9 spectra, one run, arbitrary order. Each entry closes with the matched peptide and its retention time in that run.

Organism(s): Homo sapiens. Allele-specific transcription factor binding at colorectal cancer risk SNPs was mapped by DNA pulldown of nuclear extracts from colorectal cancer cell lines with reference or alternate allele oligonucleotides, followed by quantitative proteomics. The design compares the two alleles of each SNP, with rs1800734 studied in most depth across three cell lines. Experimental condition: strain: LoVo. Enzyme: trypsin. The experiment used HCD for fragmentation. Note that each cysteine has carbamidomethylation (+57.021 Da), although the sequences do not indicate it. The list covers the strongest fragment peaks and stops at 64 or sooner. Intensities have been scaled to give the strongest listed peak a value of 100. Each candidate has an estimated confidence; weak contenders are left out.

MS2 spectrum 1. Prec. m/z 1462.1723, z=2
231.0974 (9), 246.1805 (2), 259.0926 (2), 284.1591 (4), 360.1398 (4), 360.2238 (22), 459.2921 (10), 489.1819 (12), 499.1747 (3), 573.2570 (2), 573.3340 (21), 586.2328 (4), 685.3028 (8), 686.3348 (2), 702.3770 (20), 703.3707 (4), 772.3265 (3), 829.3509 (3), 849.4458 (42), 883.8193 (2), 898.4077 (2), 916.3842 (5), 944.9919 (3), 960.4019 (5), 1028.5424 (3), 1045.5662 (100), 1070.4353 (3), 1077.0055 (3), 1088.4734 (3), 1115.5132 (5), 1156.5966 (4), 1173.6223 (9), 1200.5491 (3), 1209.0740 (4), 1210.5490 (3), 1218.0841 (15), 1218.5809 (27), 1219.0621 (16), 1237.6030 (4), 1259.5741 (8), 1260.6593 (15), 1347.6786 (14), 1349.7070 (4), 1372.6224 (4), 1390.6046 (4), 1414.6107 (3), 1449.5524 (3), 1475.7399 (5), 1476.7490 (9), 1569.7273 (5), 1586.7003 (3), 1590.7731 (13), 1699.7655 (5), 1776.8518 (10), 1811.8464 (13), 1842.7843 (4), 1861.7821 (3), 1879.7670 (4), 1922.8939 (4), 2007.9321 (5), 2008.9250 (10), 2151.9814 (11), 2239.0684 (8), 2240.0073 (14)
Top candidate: TEEEPVSGSSGSWDQSSQPVFENVNVK, 0.99
Fragment assignments: y9 = 1045.5662 | y7 = 849.4458 | y23^2 M+1 = 1218.5809 | y3 = 360.2238 | y5 = 573.3340 | y6 = 702.3770 | y23^2 = 1218.0841 | y11 = 1260.6593 | y12 = 1347.6786 | y14 = 1590.7731 | b4 = 489.1819 | y20 = 2151.9814 | y4 = 459.2921 | y18 M+1 = 2008.9250 | y15 = 1776.8518 | b2 = 231.0974 | y10 = 1173.6223 | b6 = 685.3028 | y13 = 1475.7399 | b9 = 916.3842 | y18 = 2007.9321 | y23-H2O^2 = 1209.0740 | y10-NH3 = 1156.5966 | PVS internal = 284.1591 | b5 = 586.2328 | b3 = 360.1398 | b8 = 829.3509 | y9-NH3 = 1028.5424 | EE internal = 259.0926 | y2 = 246.1805
Elution time: 95.1 minutes

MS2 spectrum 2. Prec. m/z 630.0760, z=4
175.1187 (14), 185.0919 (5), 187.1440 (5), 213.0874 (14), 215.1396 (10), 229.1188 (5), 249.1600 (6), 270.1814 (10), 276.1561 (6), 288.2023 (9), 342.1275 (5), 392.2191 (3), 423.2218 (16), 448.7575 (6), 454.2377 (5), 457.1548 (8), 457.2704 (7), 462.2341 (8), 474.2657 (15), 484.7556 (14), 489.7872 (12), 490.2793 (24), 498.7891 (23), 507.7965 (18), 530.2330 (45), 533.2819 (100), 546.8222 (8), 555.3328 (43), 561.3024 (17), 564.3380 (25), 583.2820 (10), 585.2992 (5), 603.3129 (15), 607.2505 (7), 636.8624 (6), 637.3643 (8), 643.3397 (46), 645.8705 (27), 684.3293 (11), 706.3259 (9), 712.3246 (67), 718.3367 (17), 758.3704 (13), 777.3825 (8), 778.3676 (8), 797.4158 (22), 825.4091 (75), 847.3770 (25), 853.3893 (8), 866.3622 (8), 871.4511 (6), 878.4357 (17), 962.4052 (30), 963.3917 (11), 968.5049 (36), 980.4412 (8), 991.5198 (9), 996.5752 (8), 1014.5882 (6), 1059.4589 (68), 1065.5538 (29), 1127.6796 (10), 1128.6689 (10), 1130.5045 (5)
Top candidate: QHRPPALLTLYPAPDEDEAVER, 0.99
Fragment assignments: y9 = 1059.4589 | y9^2 = 530.2330 | b10-H2O^2 = 555.3328 | y8 = 962.4052 | b11^2 = 645.8705 | b10^2 = 564.3380 | y7 = 847.3770 | b9-H2O^2 = 498.7891 | b9^2 = 507.7965 | y6 = 718.3367 | y5 = 603.3129 | y4 = 474.2657 | y1 = 175.1187 | b10 = 1127.6796 | b9-H2O = 996.5752 | PDED internal = 457.1548 | b11-H2O^2 M+1 = 637.3643 | b8^2 = 457.2704 | b11-H2O^2 = 636.8624 | b8-NH3^2 = 448.7575 | b9 = 1014.5882 | y5-H2O = 585.2992 | y10 = 1130.5045 | PDE internal = 342.1275 | b7-NH3^2 = 392.2191
Probably co-isolated: RAPEEELPPLDPEEIR [z=3] - y2 = 288.2023 | b4 = 454.2377 | b5 = 583.2820 | y5 = 643.3397 | b6 = 712.3246 | y6 = 758.3704 | b7 = 825.4091 | y7 = 871.4511 | y8 = 968.5049 | y9 = 1065.5538
Elution time: 83.8 minutes

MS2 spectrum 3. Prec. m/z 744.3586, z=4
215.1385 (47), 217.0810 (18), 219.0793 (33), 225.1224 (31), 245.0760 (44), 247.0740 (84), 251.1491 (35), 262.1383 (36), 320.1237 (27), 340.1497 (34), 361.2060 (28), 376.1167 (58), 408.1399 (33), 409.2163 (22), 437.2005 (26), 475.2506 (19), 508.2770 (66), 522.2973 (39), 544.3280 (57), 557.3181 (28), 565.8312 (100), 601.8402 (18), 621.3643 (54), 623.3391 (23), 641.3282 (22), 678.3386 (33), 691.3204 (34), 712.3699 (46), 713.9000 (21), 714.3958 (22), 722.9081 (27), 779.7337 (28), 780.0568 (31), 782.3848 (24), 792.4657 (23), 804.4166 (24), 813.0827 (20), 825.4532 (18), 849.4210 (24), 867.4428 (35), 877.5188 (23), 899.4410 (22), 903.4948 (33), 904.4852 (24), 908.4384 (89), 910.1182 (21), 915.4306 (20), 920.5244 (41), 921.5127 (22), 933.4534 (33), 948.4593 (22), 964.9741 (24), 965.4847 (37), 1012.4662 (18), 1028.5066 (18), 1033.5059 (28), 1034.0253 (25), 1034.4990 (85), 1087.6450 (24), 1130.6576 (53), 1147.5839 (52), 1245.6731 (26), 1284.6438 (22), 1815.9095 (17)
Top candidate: MDEYVASLHLPTFDAHLTELTDEQAK, 0.99
Fragment assignments: y16^2 = 908.4384 | y9 = 1034.4990 | b2 = 247.0740 | b3 = 376.1167 | y10 = 1147.5839 | y6 = 691.3204 | a2 = 219.0793 | y8 = 933.4534 | y12^2 = 678.3386 | DEY internal = 408.1399 | y21^3 = 779.7337 | y18^2 = 1033.5059 | y7 = 804.4166 | y17^2 = 964.9741 | y16-H2O^2 = 899.4410 | y25^3 = 948.4593 | y11 = 1284.6438 | ASLH internal = 409.2163 | y24^3 = 910.1182 | y8-H2O = 915.4306 | y4 = 475.2506
Elution time: 161.7 minutes

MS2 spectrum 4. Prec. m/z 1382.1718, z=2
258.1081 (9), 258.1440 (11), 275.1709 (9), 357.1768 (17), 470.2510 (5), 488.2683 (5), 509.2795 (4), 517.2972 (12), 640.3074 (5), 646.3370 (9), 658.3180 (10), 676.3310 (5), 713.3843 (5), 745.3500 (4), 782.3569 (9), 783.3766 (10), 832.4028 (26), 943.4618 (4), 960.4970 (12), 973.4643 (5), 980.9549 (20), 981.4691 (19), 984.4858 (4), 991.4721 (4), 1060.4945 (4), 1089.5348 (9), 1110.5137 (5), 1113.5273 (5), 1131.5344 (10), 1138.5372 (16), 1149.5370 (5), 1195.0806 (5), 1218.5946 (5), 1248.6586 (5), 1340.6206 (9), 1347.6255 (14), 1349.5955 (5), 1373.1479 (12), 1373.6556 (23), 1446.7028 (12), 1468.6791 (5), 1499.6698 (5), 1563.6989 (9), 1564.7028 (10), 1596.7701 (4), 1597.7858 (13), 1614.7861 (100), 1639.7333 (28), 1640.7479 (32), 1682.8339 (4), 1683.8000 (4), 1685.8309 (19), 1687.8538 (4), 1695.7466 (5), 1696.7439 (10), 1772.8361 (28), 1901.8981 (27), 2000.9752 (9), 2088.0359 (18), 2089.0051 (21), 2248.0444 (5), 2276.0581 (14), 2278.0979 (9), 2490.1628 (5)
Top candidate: TSSVLGMSVESAPAVEEEKGEELEQK, 0.99
Fragment assignments: y14 = 1614.7861 | y16 = 1772.8361 | y17 = 1901.8981 | y7 = 832.4028 | precursor-NH3^2 = 1373.6556 | y15 = 1685.8309 | y19 = 2088.0359 | b4-H2O = 357.1768 | y21^2 = 1138.5372 | y11 = 1347.6255 | y21 = 2276.0581 | y14-NH3 = 1597.7858 | y8 = 960.4970 | y4 = 517.2972 | precursor-H2O^2 = 1373.1479 | y12 = 1446.7028 | y2-NH3 = 258.1440 | b12-H2O = 1131.5344 | b7-H2O = 658.3180 | b3-H2O = 258.1081 | y18 = 2000.9752 | y9 = 1089.5348 | y2 = 275.1709 | y5 = 646.3370 | b7 = 676.3310 | y22^2 = 1195.0806 | y10 = 1218.5946 | b10-H2O = 973.4643 | b12 = 1149.5370 | b5 = 488.2683 | b11-H2O = 1060.4945 | y14-H2O = 1596.7701 | y8-NH3 = 943.4618 | b10 = 991.4721 | b8-H2O = 745.3500
Elution time: 89.1 minutes

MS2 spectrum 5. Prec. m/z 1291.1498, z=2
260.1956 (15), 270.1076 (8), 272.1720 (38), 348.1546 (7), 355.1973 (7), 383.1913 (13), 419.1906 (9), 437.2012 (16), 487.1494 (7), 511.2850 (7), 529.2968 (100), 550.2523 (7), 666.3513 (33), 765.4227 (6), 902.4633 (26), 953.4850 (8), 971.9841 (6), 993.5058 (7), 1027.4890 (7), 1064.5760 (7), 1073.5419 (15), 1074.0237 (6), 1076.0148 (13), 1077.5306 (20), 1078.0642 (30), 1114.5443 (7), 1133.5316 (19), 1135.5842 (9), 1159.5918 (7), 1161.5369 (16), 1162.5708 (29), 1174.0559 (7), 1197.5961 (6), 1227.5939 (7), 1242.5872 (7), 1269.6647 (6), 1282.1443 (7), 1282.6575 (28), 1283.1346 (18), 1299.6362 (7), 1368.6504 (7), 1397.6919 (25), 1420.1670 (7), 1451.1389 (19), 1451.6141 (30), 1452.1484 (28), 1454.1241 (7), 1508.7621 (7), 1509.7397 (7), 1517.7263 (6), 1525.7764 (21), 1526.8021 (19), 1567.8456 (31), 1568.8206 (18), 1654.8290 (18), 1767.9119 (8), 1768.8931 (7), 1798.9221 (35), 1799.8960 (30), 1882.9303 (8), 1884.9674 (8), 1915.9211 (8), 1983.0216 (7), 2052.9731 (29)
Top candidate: TYTAYVDLEKDFAAEVVHPGDLK, 0.99
Fragment assignments: y5 = 529.2968 | y6 = 666.3513 | b18 = 2052.9731 | y12 = 1282.6575 | y13 = 1397.6919 | y14 = 1525.7764 | y15 = 1654.8290 | b21^2 = 1161.5369 | b4 = 437.2012 | y2 = 260.1956 | PGDL internal = 383.1913 | b4-H2O = 419.1906 | y11 = 1135.5842 | y16 = 1767.9119 | PGD internal = 270.1076 | b17 = 1915.9211 | y17 = 1882.9303 | b3-H2O = 348.1546 | y5-H2O = 511.2850 | precursor-H2O^2 = 1282.1443 | y10 = 1064.5760 | y14-NH3 = 1508.7621 | b13 = 1517.7263 | y7 = 765.4227
Elution time: 160.3 minutes

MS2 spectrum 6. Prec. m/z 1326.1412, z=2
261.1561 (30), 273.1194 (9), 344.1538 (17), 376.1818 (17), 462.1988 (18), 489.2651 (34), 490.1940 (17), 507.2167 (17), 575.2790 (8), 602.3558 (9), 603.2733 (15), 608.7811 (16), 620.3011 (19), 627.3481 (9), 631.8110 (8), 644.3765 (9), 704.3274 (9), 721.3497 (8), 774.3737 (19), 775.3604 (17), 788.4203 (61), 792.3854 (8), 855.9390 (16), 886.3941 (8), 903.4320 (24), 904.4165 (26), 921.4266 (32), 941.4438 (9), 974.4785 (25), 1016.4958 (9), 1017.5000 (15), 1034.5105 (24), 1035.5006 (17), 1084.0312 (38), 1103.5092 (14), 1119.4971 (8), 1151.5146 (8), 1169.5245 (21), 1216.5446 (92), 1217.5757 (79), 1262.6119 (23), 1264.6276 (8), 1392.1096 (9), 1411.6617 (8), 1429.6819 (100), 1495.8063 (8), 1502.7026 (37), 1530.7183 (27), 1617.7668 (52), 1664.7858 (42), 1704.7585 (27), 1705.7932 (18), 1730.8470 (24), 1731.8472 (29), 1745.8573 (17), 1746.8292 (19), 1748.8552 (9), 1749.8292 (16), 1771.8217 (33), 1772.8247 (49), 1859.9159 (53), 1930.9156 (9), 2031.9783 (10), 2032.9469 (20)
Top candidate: TGNAYLTAELSTPDGSVADGEILDNK, 0.99
Fragment assignments: y14 = 1429.6819 | y7 = 788.4203 | y18 = 1859.9159 | y16 = 1617.7668 | y4 = 489.2651 | b9 = 921.4266 | y2 = 261.1561 | y17 M+1 = 1731.8472 | y15 = 1530.7183 | b9-NH3 = 904.4165 | y9 = 974.4785 | y17 = 1730.8470 | b10 = 1034.5105 | y8 = 903.4320 | b6 = 620.3011 | b8-H2O = 774.3737 | y3 = 376.1818 | b5-NH3 = 490.1940 | b5 = 507.2167 | b8-NH3 = 775.3604 | b4 = 344.1538 | b10-NH3 = 1017.5000 | b6-NH3 = 603.2733 | y20 = 2031.9783 | b18 = 1748.8552 | b3 = 273.1194 | y19 = 1930.9156 | y5 = 602.3558 | y20^2 = 1016.4958 | b7-NH3 = 704.3274 | b8 = 792.3854 | b7 = 721.3497 | y14-H2O = 1411.6617
Elution time: 129.1 minutes

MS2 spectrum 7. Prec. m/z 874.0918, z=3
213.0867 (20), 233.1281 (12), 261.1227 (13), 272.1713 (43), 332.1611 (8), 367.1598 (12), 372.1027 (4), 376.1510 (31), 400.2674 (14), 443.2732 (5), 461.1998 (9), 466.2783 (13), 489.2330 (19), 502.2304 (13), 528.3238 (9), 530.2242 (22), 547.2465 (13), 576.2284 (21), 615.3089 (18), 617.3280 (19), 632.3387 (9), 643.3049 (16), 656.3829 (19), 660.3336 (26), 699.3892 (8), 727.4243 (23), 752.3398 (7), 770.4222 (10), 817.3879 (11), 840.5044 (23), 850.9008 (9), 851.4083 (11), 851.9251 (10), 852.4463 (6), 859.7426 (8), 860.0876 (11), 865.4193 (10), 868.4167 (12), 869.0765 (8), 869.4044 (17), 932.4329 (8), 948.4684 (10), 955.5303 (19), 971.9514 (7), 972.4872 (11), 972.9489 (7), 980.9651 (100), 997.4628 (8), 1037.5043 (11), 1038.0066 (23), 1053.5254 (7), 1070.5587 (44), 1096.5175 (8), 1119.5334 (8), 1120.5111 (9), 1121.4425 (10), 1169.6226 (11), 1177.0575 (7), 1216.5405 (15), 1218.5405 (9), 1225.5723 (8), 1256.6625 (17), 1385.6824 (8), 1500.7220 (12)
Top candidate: (+43.01)-KPDYLPYAEDESVDDLAQQKPR, 0.99
Fragment assignments: y17^2 = 980.9651 | y9 = 1070.5587 | y2 = 272.1713 | PDY internal = 376.1510 | b5 = 660.3336 | y18^2 M+1 = 1038.0066 | y6 = 727.4243 | y7 = 840.5044 | b4-NH3 = 530.2242 | PYAED internal = 576.2284 | PD internal = 213.0867 | y5 = 656.3829 | PDYL internal = 489.2330 | y8 = 955.5303 | y11 = 1256.6625 | b5-NH3 = 643.3049 | y3 = 400.2674 | PY internal = 261.1227 | b4 = 547.2465 | precursor-NH3^3 = 868.4167 | b3-NH3 = 367.1598 | y13 = 1500.7220 | PY-CO internal = 233.1281 | y15^2 M+1 = 851.4083 | y10 = 1169.6226 | y18^2 = 1037.5043 | y4 = 528.3238 | a5 = 632.3387 | b10-NH3 = 1218.5405 | PYAE internal = 461.1998 | y15^2 = 850.9008 | y16^2 = 932.4329 | PYA internal = 332.1611 | y12 = 1385.6824 | y17-H2O^2 = 971.9514 | y9-NH3 = 1053.5254
Elution time: 95.6 minutes

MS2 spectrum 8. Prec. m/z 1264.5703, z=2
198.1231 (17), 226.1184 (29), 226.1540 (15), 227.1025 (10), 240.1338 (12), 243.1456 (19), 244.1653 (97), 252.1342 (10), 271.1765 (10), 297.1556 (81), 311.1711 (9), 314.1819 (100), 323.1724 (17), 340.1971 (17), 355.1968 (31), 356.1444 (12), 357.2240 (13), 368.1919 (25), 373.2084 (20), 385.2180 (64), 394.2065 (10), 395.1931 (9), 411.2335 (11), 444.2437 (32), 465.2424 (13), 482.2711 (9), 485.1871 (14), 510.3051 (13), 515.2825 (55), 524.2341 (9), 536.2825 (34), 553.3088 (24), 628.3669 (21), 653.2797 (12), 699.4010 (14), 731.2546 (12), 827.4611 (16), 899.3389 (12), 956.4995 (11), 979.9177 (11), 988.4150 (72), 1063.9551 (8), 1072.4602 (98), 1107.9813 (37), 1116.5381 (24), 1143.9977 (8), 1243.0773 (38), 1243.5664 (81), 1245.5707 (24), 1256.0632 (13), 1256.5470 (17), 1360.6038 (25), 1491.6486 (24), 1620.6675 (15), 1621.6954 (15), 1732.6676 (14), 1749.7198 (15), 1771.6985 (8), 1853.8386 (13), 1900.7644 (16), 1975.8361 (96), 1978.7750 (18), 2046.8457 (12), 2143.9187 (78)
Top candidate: (+43.01)-KAAAPAPEEEMDECEQALAAEPK, 0.99
Fragment assignments: b3 = 314.1819 | y19^2 = 1072.4602 | y2 = 244.1653 | y17 = 1975.8361 | b3-NH3 = 297.1556 | y19 = 2143.9187 | y17^2 = 988.4150 | b4 = 385.2180 | y5 = 515.2825 | y20^2 = 1107.9813 | b6-NH3 = 536.2825 | y4 = 444.2437 | y3-H2O = 355.1968 | b2-NH3 = 226.1184 | y12 = 1360.6038 | b4-NH3 = 368.1919 | y11 = 1245.5707 | y13 = 1491.6486 | y10 = 1116.5381 | b6 = 553.3088 | y6 = 628.3669 | y3 = 373.2084 | b2 = 243.1456 | y8 = 827.4611 | b17 = 1900.7644 | y14 = 1620.6675 | y15 = 1749.7198 | y2-H2O = 226.1540 | y7 = 699.4010 | PEEE internal = 485.1871 | precursor-NH3^2 = 1256.0632 | b5-NH3 = 465.2424 | a4 = 357.2240 | PAPEEE internal = 653.2797 | AAP internal = 240.1338 | PEE internal = 356.1444 | PEEEMD internal = 731.2546 | y18 = 2046.8457 | y9 = 956.4995 | PE internal = 227.1025 | PAPE internal = 395.1931 | b5 = 482.2711 | AAAP internal = 311.1711 | PAPEE internal = 524.2341 | y19-NH3^2 = 1063.9551
Elution time: 86.7 minutes

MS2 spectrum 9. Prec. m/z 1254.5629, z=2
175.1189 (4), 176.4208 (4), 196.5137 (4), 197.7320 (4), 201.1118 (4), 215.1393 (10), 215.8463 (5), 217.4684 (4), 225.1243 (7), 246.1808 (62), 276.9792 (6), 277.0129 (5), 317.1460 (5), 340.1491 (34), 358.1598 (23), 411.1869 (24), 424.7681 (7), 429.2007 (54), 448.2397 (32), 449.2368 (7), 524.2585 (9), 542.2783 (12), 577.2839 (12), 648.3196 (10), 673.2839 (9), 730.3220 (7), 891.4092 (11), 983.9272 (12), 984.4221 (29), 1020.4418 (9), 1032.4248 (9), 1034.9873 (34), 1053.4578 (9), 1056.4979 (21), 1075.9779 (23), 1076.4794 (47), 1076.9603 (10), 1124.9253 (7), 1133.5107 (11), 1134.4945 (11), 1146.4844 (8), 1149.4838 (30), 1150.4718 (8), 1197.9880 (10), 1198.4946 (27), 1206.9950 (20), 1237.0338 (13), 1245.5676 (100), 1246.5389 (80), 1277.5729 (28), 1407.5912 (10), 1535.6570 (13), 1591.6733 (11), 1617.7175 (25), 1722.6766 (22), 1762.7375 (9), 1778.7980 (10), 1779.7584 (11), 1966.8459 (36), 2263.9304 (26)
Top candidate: ELDAISTNEEEKEENEAESDVK, 0.99
Fragment assignments: precursor-H2O^2 = 1245.5676 | y2 = 246.1808 | b4 = 429.2007 | y19^2 M+1 = 1076.4794 | y17 = 1966.8459 | b3-H2O = 340.1491 | y4 = 448.2397 | y10 = 1149.4838 | y17^2 M+1 = 984.4221 | y11 = 1277.5729 | b14 = 1617.7175 | b4-H2O = 411.1869 | y19^2 = 1075.9779 | b3 = 358.1598 | y13 = 1535.6570 | y17^2 = 983.9272 | y5 = 577.2839 | b5 = 542.2783 | y8 = 891.4092 | y20^2 = 1133.5107 | a2 = 215.1393 | y6 = 648.3196 | y9 = 1020.4418 | b2-H2O = 225.1243
Elution time: 51.4 minutes